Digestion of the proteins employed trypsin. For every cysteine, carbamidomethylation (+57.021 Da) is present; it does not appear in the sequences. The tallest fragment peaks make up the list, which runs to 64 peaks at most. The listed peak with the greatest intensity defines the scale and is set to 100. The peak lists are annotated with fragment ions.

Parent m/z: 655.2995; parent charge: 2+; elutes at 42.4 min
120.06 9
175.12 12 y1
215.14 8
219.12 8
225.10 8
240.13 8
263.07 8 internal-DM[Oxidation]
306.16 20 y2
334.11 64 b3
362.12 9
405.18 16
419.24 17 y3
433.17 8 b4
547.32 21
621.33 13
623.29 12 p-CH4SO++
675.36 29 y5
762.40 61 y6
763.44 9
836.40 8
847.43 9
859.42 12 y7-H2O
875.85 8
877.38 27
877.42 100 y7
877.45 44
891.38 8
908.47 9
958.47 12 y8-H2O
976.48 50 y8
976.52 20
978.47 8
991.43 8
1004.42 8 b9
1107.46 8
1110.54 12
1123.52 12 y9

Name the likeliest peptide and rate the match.
ADM[Oxidation]VDSQQLMR, probability 0.99

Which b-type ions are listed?
b3, b4 and b9.

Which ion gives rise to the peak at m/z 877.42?
The peak at m/z 877.42 is assigned to y7, which represents the last 7 residues (DSQQLMR), charge 1+.